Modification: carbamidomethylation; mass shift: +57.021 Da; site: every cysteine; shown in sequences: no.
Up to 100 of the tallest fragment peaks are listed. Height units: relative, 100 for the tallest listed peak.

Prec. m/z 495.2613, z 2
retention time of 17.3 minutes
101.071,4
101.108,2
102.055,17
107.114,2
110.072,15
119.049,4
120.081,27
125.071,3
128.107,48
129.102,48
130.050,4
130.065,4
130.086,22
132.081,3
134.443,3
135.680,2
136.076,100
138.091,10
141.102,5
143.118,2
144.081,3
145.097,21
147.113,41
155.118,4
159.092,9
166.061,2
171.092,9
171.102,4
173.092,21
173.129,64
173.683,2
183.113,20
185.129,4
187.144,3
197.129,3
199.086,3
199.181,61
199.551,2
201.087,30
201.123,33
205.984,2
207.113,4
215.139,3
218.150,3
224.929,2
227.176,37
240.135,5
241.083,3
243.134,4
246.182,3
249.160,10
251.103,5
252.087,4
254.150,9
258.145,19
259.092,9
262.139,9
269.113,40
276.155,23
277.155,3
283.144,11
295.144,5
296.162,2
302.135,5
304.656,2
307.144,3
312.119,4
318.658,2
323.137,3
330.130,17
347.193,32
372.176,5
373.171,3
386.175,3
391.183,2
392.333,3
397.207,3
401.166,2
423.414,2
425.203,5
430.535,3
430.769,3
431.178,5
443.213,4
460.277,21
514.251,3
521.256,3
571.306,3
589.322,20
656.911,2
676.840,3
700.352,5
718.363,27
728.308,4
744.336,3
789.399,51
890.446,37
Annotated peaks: y1 at 147.113, y2 at 276.155, y3 at 347.193, y4 at 460.277, y5 at 589.322, y6 at 718.363, y7 at 789.399, y8 at 890.446, b2 at 201.123, y1-H2O at 129.102, y1-NH3 at 130.086, y2-H2O at 258.145, y5-H2O at 571.306, y6-H2O at 700.352, b2-H2O at 183.113, b3-H2O at 254.150, a2 at 173.129, internal TAE at 302.135, internal AEE-H2O at 312.119, internal AEE at 330.130, internal EEL at 372.176, internal TAEE at 431.178, internal AEEL at 443.213, imm K at 101.108, imm E at 102.055
Candidates:
  VTAEELAEK [confident]
Mods: none
Chemical formula: C42H72N10O17
Calculated monoisotopic mass: 988.5077 Da
Cleavages seen: 8 of 8
Source protein: DGAT1/2-independent enzyme synthesizing storage lipids (Tmem68, Q9D850)
Protein's organism: Mus musculus
Measured neutral mass: 988.508 Da
Order taken from the database: none

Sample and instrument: Sample from Mus musculus. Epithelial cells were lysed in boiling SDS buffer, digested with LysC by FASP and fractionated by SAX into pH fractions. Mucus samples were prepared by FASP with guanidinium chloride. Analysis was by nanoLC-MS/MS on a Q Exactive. Sample conditions: fraction: SAX fraction pH 3. Fragmentation technique: HCD.